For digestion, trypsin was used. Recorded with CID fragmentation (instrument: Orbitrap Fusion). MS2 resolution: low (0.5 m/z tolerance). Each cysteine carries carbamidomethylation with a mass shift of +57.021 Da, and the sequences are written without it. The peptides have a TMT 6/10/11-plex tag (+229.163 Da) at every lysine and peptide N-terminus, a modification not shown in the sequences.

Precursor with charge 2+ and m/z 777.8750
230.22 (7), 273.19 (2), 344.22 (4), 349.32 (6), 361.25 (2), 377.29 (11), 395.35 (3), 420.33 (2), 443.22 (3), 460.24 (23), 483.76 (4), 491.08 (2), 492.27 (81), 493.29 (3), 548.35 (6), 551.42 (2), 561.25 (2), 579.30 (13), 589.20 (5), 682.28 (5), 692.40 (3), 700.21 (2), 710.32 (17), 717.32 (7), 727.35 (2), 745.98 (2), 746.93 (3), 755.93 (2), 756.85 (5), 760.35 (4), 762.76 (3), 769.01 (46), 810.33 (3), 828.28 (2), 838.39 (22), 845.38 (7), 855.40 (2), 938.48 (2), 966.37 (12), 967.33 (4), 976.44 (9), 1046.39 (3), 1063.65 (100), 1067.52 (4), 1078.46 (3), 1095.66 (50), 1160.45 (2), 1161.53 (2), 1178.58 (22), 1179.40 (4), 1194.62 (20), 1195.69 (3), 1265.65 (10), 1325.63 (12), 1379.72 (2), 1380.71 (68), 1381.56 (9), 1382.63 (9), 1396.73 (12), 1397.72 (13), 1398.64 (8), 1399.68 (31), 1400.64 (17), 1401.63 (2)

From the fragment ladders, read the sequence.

The precursor ion (m/z 777.8750, charge 2+) has a neutral mass of 1553.735 Da.

y series, reading in from the C-terminus, initial value water plus a proton (19.018):
y? 361.25: +342.23 = a gap consistent with R + W
y? 460.24: +98.99 = V
y? 589.20: +128.96 = E
y? 717.32: +128.12 = Q
y? 845.38: +128.06 = Q
y? 976.44: +131.06 = M
y? 1063.65: +87.21 = S
y? 1178.58: +114.93 = D
What remains between the final y ion and the whole peptide (MH+)? 376.16 = F with the terminal +229.16

b series read N-terminus first; origin at a proton (1.007):
b1 377.29: +376.28 = F with the terminal +229.16
b2 492.27: +114.98 = D
b3 579.30: +87.03 = S
b4 710.32: +131.02 = M
b5 838.39: +128.07 = Q
b6 966.37: +127.98 = Q
b7 1095.66: +129.29 = E
b8 1194.62: +98.96 = V
b9 1265.65: +71.03 = A
b10 1380.71: +115.06 = D
From the last b ion to the whole peptide (MH+, less water): 156.02 = R

The peptide matched here is FDSMQQEVADR; its mass is calculated as 1553.735 Da.

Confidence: almost certain
Explained peaks:
* 361.25 = y3
* 460.24 = y4
* 589.20 = y5
* 717.32 = y6
* 845.38 = y7
* 976.44 = y8
* 1063.65 = y9
* 1178.58 = y10
* 377.29 = b1
* 492.27 = b2
* 579.30 = b3
* 710.32 = b4
* 838.39 = b5
* 966.37 = b6
* 1095.66 = b7
* 1194.62 = b8
* 1265.65 = b9
* 1380.71 = b10
* 273.19 = y2-17
* 344.22 = y3-17
* 443.22 = y4-17
* 1046.39 = y9-17
* 1160.45 = y10-18
* 561.25 = b3-18
* 692.40 = b4-18
* 1078.46 = b7-17
* 349.32 = a1
* 551.42 = a3
* 682.28 = a4
* 938.48 = a6
* 1067.52 = a7
* 769.01 = p-18^2
* 493.29 = b2+i
* 967.33 = b6+i
* 1179.40 = y10+i
* 1195.69 = b8+i
* 1381.56 = b10+i